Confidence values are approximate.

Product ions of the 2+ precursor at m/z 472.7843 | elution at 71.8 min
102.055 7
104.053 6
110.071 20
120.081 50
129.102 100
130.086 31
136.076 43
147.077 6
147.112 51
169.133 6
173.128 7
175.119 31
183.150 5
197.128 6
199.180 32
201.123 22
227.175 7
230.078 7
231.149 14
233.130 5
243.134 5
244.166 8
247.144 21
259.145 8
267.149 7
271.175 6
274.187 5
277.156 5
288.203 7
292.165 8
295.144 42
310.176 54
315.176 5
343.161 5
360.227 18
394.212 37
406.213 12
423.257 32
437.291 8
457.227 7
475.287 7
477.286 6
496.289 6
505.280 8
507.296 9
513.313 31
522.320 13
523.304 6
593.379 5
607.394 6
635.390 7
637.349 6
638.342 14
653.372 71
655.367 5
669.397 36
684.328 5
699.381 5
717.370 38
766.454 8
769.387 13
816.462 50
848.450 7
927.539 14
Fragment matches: 129.102 y1-H2O, 310.176 y2, 147.112 y1, 120.081 immonium F, 816.462 y6, 136.076 immonium Y, 394.212 internal-FFV, 669.397 y5, 423.257 y3, 130.086 y1-NH3, 360.227 internal-FVL, 522.320 y4, 406.213 b3-NH3, 507.296 internal-FFVL, 292.165 y2-H2O, 505.280 b4-NH3, 259.145 b2-NH3, 635.390 b5, 607.394 a5
Best candidate: KFFVLYK - 99%
PTMs: none | Monoisotopic mass: 943.5531 Da | Precursor error: +1.0 ppm | Intensity explained: 50% | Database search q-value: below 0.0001 | Measured neutral mass: 943.554 Da

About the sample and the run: The sample: organism: Cuerna striata; material: spermatostyles (pooled from several males); extract: SDS-PAGE gel slice, in-gel tryptic digest; fraction: gel slice 2. The proteins underwent trypsin digestion. Instrument: Orbitrap Fusion Lumos.